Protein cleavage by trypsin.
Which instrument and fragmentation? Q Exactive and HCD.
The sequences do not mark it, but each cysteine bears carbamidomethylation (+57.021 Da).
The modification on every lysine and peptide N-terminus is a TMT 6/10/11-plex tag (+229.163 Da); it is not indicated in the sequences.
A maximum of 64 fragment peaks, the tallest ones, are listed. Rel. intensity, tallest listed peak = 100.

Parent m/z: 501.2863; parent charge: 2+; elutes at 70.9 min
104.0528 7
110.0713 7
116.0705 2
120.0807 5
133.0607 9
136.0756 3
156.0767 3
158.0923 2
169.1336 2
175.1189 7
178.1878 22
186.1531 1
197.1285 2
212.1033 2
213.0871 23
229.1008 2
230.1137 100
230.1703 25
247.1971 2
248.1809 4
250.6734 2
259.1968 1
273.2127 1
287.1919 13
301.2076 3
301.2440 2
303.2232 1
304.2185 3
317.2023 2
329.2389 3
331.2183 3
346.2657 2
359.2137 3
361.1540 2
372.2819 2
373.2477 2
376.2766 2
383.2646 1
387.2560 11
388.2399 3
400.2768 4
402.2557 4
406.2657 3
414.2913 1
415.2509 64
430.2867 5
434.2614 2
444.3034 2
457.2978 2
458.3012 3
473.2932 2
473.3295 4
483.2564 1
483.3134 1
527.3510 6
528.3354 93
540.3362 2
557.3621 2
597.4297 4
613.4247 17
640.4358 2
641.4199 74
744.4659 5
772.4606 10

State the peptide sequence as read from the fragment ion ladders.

The precursor is at m/z 501.2863, its charge is 2+, and its neutral mass is 1000.558 Da.

Series: y; read from: C-terminus; start: water plus a proton (19.018):
y1 133.0607: +114.0429 = N
y2 230.1137: +97.0530 = P
y3 361.1540: +131.0403 = M
Subtracting the last y ion from MH+: 640.41 = residues left unassigned

Take a proton (1.007) as the start and read the b series from the N-terminus:
b1 287.1919: +286.1846 = G with the terminal +229.16
b2 415.2509: +128.0590 = Q
b3 528.3354: +113.0845 = L/I
b4 641.4199: +113.0845 = L/I
b5 772.4606: +131.0407 = M
Last b -> MH+ - H2O (whole peptide): 211.09 = maybe N + P; order not shown

Record: peptide GQILMPN, matched; mass 1000.558 Da, calculated. The mass differences alone cannot distinguish L from I.

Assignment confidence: 98%
Fragment assignments: immonium M = 104.0528, y1 = 133.0607, y2-H2O = 212.1033, y2-NH3 = 213.0871, int(MP) = 229.1008, y2 = 230.1137, cleaved tag = 230.1703, a1 = 259.1968, b1 = 287.1919, y3 = 361.1540, a2 = 387.2560, b2 = 415.2509, b3 = 528.3354, a4 = 613.4247, b4 = 641.4199, a5 = 744.4659, b5 = 772.4606